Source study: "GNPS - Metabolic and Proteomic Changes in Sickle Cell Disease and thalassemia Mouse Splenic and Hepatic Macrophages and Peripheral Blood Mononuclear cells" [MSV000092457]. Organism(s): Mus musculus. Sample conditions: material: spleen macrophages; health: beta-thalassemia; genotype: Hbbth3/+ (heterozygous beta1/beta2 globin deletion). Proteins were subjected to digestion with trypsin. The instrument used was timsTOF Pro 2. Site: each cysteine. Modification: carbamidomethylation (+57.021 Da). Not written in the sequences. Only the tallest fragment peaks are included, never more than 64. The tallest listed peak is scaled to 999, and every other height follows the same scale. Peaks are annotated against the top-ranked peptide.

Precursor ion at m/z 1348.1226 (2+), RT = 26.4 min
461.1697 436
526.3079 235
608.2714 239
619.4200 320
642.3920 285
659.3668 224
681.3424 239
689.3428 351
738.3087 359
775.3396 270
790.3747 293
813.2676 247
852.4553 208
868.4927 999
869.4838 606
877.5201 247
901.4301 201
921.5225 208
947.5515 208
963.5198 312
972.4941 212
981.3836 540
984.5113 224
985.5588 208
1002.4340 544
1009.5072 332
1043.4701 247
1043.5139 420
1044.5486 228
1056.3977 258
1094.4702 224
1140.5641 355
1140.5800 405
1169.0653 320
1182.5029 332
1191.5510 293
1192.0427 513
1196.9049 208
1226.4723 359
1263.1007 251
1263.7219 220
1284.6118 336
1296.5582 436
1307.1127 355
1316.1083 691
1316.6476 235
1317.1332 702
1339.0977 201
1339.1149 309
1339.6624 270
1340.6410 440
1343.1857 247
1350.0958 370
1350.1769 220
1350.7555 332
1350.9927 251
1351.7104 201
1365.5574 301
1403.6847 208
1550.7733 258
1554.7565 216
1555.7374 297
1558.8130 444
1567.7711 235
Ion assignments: 642.3920 y5, 868.4927 y7, 1191.5510 y20++, 1002.4340 b9, 1339.1149 parent-H2O++, 1192.0427 y20++ M+1
Best hit: EALPM[Oxidation]DTEVYESPYADPEEIRPK (prob. 60%)
Measured neutral mass: 2694.231 Da